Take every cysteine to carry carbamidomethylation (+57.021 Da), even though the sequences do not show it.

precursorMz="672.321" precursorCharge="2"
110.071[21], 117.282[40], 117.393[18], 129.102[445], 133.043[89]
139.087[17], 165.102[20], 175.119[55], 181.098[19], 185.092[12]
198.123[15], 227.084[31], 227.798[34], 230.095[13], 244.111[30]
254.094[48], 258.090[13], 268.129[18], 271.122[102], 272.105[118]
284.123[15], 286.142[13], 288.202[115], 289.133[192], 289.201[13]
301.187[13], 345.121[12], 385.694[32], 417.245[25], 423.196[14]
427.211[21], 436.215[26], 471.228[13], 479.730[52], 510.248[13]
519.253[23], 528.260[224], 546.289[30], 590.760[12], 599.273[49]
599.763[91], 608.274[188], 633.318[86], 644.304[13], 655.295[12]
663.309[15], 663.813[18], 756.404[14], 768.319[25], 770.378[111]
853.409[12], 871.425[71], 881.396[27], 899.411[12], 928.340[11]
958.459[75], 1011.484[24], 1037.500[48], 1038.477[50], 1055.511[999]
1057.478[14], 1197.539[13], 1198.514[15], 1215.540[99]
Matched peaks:
175.12  y1 +R
288.20  y2 +L
417.25  y3 +E
546.29  y4 +E
633.32  y5 +S
770.38  y6 +H
385.69  y6(2+)
871.43  y7 +T
436.22  y7(2+)
958.46  y8 +S
479.73  y8(2+)
1055.51  y9 +P
528.26  y9(2+)
1215.54  y10 +C
608.27  y10(2+)
289.13  b2 +KC
853.41  y7-18
427.21  y7-18(2+)
1037.50  y9-18
1038.48  y9-17
519.25  y9-18(2+)
1197.54  y10-18
1198.51  y10-17
599.27  y10-18(2+)
599.76  y10-17(2+)
271.12  b2-18
272.11  b2-17
663.81  precursor-17(2+)
185.09  internal PS
230.10  internal CP-28
258.09  internal CP
268.13  internal PST-18
286.14  internal PST
345.12  internal CPS
423.20  internal PSTH
110.07  imm. H
133.04  imm. C(cam)
Peptide call: KCPSTHSEELR [secure, 99%]
PTMs: only the fixed ones
Molecular formula: C54H90N18O20S
Theoretical neutral mass: 1342.6299 Da
Bond coverage: 10 of 10
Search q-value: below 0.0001
Protein: Glutamate--cysteine ligase regulatory subunit (Gclm, O09172)
Taxon: Mus musculus
Observed mass: 1342.627 Da

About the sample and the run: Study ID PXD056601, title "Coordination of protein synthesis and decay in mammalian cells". Species of origin: Mus musculus. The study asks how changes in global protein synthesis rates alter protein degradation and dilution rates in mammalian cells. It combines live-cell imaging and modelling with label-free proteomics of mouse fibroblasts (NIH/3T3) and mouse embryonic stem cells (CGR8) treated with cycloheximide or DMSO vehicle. Proteolysis: trypsin. MS instrument: Orbitrap Exploris 480 | fragmentation: HCD.